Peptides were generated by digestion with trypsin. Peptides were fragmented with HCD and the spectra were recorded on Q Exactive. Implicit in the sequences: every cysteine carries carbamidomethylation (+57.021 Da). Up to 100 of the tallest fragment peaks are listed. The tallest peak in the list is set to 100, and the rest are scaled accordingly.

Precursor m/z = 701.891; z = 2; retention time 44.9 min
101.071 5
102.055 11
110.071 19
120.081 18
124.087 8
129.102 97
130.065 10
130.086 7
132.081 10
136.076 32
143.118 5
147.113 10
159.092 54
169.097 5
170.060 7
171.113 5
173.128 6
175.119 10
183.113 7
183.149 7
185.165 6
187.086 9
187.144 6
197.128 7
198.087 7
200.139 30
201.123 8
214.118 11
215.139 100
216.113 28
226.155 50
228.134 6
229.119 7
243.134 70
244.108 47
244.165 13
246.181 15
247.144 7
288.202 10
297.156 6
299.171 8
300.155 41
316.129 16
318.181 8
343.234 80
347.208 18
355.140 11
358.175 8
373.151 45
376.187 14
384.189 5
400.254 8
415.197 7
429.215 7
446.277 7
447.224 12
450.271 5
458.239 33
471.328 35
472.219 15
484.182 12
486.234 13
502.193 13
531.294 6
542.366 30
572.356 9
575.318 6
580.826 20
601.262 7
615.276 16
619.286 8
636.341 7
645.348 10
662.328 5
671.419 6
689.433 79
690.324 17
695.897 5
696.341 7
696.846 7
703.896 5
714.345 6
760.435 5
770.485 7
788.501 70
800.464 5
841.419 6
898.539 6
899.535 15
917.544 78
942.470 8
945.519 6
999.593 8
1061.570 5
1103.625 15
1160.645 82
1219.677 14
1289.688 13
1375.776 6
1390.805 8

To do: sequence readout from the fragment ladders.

Precursor at m/z 701.891 and 2+, hence neutral mass 1401.767 Da.

y ladder as read from the C-terminus, with water plus a proton (19.018) as the base:
y2 246.181: +227.163 = a gap (could be K + V, in either order)
y3 343.234: +97.053 = P
y4 471.328: +128.094 = K
y5 542.366: +71.038 = A
y6 689.433: +147.067 = F
y7 788.501: +99.068 = V
y8 917.544: +129.043 = E
y9 1103.625: +186.081 = W
y10 1160.645: +57.020 = G
y11 1289.688: +129.043 = E
Taking the last y ion from MH+ leaves 113.09 = L/I

b series, read from the N-terminus, beginning at a proton (1.007):
b2 243.134: +242.127 = a gap (could be E + L/I, or K + N, in either order)
b3 300.155: +57.021 = G
b4 486.234: +186.079 = W
b5 615.276: +129.042 = E
b6 714.345: +99.069 = V

These singly charged ions give only part of the sequence: LEGWEVFAKP[227.163]. L = Leu or Ile.

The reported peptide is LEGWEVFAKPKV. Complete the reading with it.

227.163 Da is KV, whose residues add up to 227.163.
Total: 1401.766 Da calculated, 1401.767 Da from the precursor.

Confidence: 99%
Marked peaks: a_2 at 215.14 | y_10 at 1160.65 | y_3 at 343.23 | y_6 at 689.43 | y_8 at 917.54 | b_2 at 243.13 | y_7 at 788.50 | W immonium at 159.09 | int. KP at 226.16 | int. GW at 244.11 | int. EGW at 373.15 | b_3 at 300.16 | y_4 at 471.33 | a_4 at 458.24 | int. AK at 200.14 | y_5 at 542.37 | int. GW-CO at 216.11 | y_10++ at 580.83 | int. FAK at 347.21 | F immonium at 120.08 | int. WE at 316.13 | b_5 at 615.28 | y_2 at 246.18 | y_9 at 1103.63 | int. GWEV at 472.22 | y_8-H2O at 899.54 | int. EVF at 376.19 | b_4 at 486.23 | int. EGWE at 502.19 | y_11 at 1289.69 | int. EVFA at 447.22 | E immonium at 102.06 | int. EGW-H2O at 355.14 | y_11++ at 645.35 | int. EV-CO at 201.12 | int. EVF-H2O at 358.18 | int. VFA at 318.18 | y_11-H2O++ at 636.34 | int. EV at 229.12 | int. VFAK at 446.28 | b_6-H2O at 696.34 | int. WEV at 415.20 | int. VF at 247.14 | b_6 at 714.35 | y_8-H2O++ at 450.27